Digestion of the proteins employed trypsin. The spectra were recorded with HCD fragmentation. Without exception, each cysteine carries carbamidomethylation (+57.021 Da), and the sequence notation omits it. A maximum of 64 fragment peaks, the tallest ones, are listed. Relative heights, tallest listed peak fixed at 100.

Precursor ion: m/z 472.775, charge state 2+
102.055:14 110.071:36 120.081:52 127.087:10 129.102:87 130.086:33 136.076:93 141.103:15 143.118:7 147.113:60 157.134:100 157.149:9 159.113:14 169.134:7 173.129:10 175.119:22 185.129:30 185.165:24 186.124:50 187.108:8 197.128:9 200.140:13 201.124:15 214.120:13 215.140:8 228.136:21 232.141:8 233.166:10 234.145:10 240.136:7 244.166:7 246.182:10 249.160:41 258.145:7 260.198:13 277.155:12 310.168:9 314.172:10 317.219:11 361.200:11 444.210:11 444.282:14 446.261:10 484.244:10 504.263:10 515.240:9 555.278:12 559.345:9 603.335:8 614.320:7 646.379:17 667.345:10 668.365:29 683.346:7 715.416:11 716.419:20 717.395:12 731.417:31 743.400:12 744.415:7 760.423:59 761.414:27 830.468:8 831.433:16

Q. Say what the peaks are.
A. a2 = 157.134; y1-H2O = 129.102; y1 = 147.113; y7 = 760.423; y1-NH3 = 130.086; b2 = 185.129; y6 = 646.379; immonium E = 102.055; y7-NH3 = 743.400; y3 = 317.219; internal NSLE = 444.210; internal LEA = 314.172; y4 = 446.261; y2 = 246.182; y5 = 559.345

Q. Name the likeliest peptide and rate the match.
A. ALNSLEAVK 0.99